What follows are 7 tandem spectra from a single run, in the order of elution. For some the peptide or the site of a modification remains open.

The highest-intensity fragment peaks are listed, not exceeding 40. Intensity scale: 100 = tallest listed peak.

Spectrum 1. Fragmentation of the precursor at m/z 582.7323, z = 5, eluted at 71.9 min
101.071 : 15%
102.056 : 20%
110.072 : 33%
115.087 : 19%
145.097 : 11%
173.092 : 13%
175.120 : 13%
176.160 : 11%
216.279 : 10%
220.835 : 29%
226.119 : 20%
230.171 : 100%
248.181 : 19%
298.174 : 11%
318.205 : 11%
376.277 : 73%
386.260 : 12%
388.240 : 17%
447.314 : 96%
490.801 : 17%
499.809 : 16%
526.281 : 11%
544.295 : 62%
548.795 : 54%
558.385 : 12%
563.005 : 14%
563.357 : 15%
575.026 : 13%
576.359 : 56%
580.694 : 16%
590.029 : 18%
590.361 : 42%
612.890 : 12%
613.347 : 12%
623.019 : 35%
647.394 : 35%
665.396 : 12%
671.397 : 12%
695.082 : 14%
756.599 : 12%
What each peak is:
  230.171 tag ion
  447.314 y2
  376.277 y1
  544.295 b4-98
  576.359 y3
  548.795 b6^2
  647.394 y4
  102.056 imm. E
  388.240 b2
  499.809 b6-98^2
  101.071 imm. Q
  671.397 K[+229.1629]PDT internal
  558.385 TK[+229.1629]V internal
Putative peptide: [+229.1629]-SASS[+79.9663]PK[+229.1629]PDTK[+229.1629]VPQATAEAK[+229.1629] (confidence 65%); or [+229.1629]-SAS[+79.9663]SPK[+229.1629]PDTK[+229.1629]VPQATAEAK[+229.1629] (confidence 20%)
Positional isomers that this scan does not fully resolve.
Source protein: Cell cycle exit and neuronal differentiation protein 1 (Cend1, Q9JKC6)
Location: 7-25
Observed mass: 2908.625 Da

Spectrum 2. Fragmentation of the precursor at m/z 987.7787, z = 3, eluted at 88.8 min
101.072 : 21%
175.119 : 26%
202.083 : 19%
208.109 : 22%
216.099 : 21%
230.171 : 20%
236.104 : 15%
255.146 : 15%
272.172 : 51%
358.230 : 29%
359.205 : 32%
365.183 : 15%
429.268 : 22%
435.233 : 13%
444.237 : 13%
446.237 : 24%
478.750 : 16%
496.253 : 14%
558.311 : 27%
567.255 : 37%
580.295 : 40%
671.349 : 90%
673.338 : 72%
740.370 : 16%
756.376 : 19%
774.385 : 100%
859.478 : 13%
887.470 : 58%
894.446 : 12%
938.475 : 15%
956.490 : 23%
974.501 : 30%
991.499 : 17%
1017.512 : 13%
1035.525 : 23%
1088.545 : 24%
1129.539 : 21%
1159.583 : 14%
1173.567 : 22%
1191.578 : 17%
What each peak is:
  774.385 b5
  671.349 y6
  673.338 b4
  887.470 b6
  272.172 y2
  567.255 y10^2
  359.205 y3
  974.501 b7
  358.230 b1
  558.311 b3
  175.119 y1
  1088.545 b8
  446.237 y4
  956.490 b7-18
  1035.525 y10-98
  429.268 b2
  216.099 SQ internal
  101.072 imm. Q
  230.171 tag ion
  202.083 SN internal
  756.376 b5-18
  740.370 y7-98
  255.146 y2-17
  938.475 y9-98
  1159.583 b9
  859.478 a6
Putative peptide: [+229.1629]-QAEDTISNASSQLSS[+79.9663]PPTS[+79.9663]PQSSPR (confidence 65%); or [+229.1629]-QAEDTISNASSQLS[+79.9663]SPPTS[+79.9663]PQSSPR (confidence 15%); or [+229.1629]-QAEDTISNASS[+79.9663]QLSSPPTS[+79.9663]PQSSPR (confidence 10%); or [+229.1629]-QAEDTISNAS[+79.9663]SQLSSPPTS[+79.9663]PQSSPR (confidence 5%)
Positional isomers that this scan does not fully resolve.
Source protein: Rap guanine nucleotide exchange factor 2 (Rapgef2, Q8CHG7)
Location: 1101-1125
Observed mass: 2960.314 Da

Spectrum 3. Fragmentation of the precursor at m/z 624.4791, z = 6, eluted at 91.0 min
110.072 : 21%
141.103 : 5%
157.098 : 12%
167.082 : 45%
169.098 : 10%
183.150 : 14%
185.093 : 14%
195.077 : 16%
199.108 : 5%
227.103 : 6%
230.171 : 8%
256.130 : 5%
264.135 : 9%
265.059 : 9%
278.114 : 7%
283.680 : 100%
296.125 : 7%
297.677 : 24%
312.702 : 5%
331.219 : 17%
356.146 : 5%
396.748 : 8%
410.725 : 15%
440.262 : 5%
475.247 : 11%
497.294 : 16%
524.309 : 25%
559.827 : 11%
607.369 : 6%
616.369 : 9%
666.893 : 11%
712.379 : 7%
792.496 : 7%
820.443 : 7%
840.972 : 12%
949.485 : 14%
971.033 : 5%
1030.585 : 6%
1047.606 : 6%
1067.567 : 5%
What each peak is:
  524.309 y10^2
  110.072 imm. H
  331.219 b1
  497.294 b3-98
  949.485 b7-98
  840.972 y16^2
  559.827 y11^2
  666.893 y13^2
  616.369 y12^2
  396.748 y7^2
  230.171 tag ion
  820.443 b6-98
  607.369 y5-17
  1030.585 y10-17
  1047.606 y10
  256.130 PAS internal
  440.262 y8^2
  312.702 y5^2
  356.146 PEE internal
Putative peptide: [+229.1629]-TPS[+79.9663]PPEEPSPLPSPTAS[+79.9663]PNHTLAPASPAPVRPR (confidence 35%); or [+229.1629]-TPS[+79.9663]PPEEPS[+79.9663]PLPSPTASPNHTLAPASPAPVRPR (confidence 25%); or [+229.1629]-TPS[+79.9663]PPEEPSPLPS[+79.9663]PTASPNHTLAPASPAPVRPR (confidence 25%)
Positional isomers that this scan does not fully resolve.
Observed mass: 3740.831 Da

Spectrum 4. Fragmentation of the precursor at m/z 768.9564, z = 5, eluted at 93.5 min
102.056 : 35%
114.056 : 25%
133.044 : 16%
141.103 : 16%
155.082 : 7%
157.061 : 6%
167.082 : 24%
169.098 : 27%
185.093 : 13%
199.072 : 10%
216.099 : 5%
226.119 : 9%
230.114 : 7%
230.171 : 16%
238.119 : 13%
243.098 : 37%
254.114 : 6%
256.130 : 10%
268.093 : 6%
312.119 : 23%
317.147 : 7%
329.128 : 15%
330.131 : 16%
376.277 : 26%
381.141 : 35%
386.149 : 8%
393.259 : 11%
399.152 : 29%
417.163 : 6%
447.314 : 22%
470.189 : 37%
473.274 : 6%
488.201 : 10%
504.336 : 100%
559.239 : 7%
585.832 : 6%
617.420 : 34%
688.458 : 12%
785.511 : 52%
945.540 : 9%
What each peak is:
  504.336 y3
  785.511 y6
  243.098 b2
  470.189 b5-18
  102.056 imm. E
  617.420 y4
  399.152 b4-18
  169.098 PA internal
  376.277 y1
  114.056 b1
  167.082 PS-18 internal
  312.119 b3-18
  447.314 y2
  141.103 PA-28 internal
  330.131 b3
  230.171 tag ion
  133.044 imm. C(cam)
  329.128 AC[+57.0215]P internal
  238.119 PSA-18 internal
  185.093 PS internal
  688.458 y5
  393.259 y6^2
  256.130 PSA internal
  488.201 b5
  945.540 y7
  226.119 PGA internal
  386.149 PGAC[+57.0215] internal
  559.239 b6
  317.147 SSAA internal
  155.082 PG internal
  230.114 TQ internal
  473.274 y7^2
  585.832 y10^2
  417.163 b4
  216.099 SGA internal
Putative peptide: [+42.0106]-AESSAATQS[+79.9663]PSVSSSSSGAEPSALGGGGGSPGAC[+57.0215]PALGAK[+229.1629] (confidence 65%); or [+42.0106]-AESSAATQSPSVSSSSSGAEPSALGGGGGS[+79.9663]PGAC[+57.0215]PALGAK[+229.1629] (confidence 5%)
Positional isomers that this scan does not fully resolve.
Observed mass: 3839.746 Da

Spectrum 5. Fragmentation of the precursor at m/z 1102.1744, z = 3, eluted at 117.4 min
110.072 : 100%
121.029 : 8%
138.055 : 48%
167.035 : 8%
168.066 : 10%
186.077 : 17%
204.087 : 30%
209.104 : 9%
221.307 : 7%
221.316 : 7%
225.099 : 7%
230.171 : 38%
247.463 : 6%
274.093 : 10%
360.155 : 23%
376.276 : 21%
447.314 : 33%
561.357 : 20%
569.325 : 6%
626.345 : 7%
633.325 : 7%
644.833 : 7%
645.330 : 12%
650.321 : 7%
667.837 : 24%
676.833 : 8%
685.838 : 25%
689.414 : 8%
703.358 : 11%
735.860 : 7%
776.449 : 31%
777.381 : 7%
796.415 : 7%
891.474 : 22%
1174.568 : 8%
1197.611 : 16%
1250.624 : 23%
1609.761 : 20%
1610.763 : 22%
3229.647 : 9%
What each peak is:
  110.072 imm. H
  230.171 tag ion
  447.314 y2
  776.449 y5
  360.155 PFD internal
  1250.624 y9
  1610.763 y12 13C
  891.474 y6
  376.276 y1
  1609.761 y12
  561.357 y3
  209.104 HA internal
  1174.568 b10-98
  689.414 y4
  777.381 b6
  633.325 b4
  225.099 SH internal
  626.345 b5-64
  569.325 b4-64
Putative peptide: [+229.1629]-M[+15.9949]GQAGST[+79.9663]ISNSHAQPFDFPDDSQNAK[+229.1629] (confidence 50%); or [+229.1629]-M[+15.9949]GQAGSTIS[+79.9663]NSHAQPFDFPDDSQNAK[+229.1629] (confidence 25%); or [+229.1629]-M[+15.9949]GQAGSTISNS[+79.9663]HAQPFDFPDDSQNAK[+229.1629] (confidence 10%); or [+229.1629]-M[+15.9949]GQAGS[+79.9663]TISNSHAQPFDFPDDSQNAK[+229.1629] (confidence 5%)
Positional isomers that this scan does not fully resolve.
Source protein: Gap junction alpha-1 protein (Gja1, P23242)
Location: 320-345
Observed mass: 3303.501 Da

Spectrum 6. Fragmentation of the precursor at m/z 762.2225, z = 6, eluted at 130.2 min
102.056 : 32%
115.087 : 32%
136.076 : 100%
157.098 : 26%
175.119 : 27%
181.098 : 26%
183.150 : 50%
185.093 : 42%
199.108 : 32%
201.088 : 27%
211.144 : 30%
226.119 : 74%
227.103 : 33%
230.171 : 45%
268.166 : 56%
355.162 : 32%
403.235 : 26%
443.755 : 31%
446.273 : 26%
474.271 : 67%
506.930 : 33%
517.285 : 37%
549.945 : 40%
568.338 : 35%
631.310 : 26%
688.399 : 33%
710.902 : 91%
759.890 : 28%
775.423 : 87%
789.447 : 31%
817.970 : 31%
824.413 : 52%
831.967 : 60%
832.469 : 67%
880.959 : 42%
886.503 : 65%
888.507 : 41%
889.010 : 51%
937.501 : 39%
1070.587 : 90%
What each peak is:
  136.076 imm. Y
  710.902 b10-98^2
  1070.587 y10
  775.423 b11-98^2
  226.119 PQ internal
  832.469 b12-98^2 13C
  886.503 y8
  831.967 b12-98^2
  268.166 PLG internal
  824.413 b11^2
  889.010 b13-98^2 13C
  183.150 LP-28 internal
  230.171 tag ion
  880.959 b12^2
  185.093 PS internal
  888.507 b13-98^2
  549.945 b11^3
  937.501 b13^2
  568.338 b7-98^2
  227.103 EP internal
  688.399 y6
  506.930 b10^3
  355.162 EPQ internal
  199.108 PT internal
  102.056 imm. E
  789.447 y7
  443.755 y8^2
  211.144 LP internal
  759.890 b10^2
  175.119 y1
  201.088 AE internal
  631.310 PLGYAE internal
  181.098 PT-18 internal
  446.273 y4
  157.098 PS-28 internal
Putative peptide: [+229.1629]-GVHK[+229.1629]EGS[+79.9663]LGDELLPLGYAEPEPQEGASAGAPSPTLELASR (confidence 90%)
Precursor error: +0.5 ppm
Source protein: BTB/POZ domain-containing protein KCTD12 (Kctd12, Q6WVG3)
Location: 147-186
Observed mass: 4567.291 Da

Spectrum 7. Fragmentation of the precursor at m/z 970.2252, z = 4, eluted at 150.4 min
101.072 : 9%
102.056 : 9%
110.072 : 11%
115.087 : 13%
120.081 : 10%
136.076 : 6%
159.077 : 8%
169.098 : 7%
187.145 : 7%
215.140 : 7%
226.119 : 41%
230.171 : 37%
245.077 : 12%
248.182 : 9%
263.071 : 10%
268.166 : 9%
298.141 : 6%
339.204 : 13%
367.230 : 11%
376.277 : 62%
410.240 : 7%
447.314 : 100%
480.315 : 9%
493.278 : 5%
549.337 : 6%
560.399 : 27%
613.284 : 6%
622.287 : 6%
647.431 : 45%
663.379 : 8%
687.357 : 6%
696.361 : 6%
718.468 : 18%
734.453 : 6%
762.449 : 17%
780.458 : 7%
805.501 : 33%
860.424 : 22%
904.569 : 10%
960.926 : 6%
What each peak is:
  447.314 y2
  376.277 y1
  647.431 y4
  226.119 PQ internal
  230.171 tag ion
  805.501 y6
  560.399 y3
  860.424 b5
  718.468 y5
  762.449 b5-98
  339.204 PQL internal
  245.077 DE internal
  367.230 b1
  110.072 imm. H
  904.569 y7
  263.071 DM[+15.9949] internal
  102.056 imm. E
  101.072 imm. Q
  480.315 b2
  663.379 b4-98
  159.077 TG internal
  187.145 TL-28 internal
  215.140 TL internal
  410.240 PQLA internal
  549.337 b3-98
Putative peptide: [+229.1629]-HLS[+79.9663]NVSSTGSIDM[+15.9949]VDS[+79.9663]PQLATLADEVSASLAK[+229.1629] (confidence 30%); or [+229.1629]-HLSNVS[+79.9663]STGSIDM[+15.9949]VDS[+79.9663]PQLATLADEVSASLAK[+229.1629] (confidence 10%); or [+229.1629]-HLS[+79.9663]NVSS[+79.9663]TGSIDM[+15.9949]VDSPQLATLADEVSASLAK[+229.1629] (confidence 5%); or [+229.1629]-HLS[+79.9663]NVSSTGS[+79.9663]IDM[+15.9949]VDSPQLATLADEVSASLAK[+229.1629] (confidence 5%)
Positional isomers that this scan does not fully resolve.
Observed mass: 3876.872 Da

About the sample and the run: Species: Mus musculus. The sample: method: TMT labelled, phosphopeptide enrichment, LC-MS/MS. The proteins had been digested by trypsin. Fragmentation by HCD.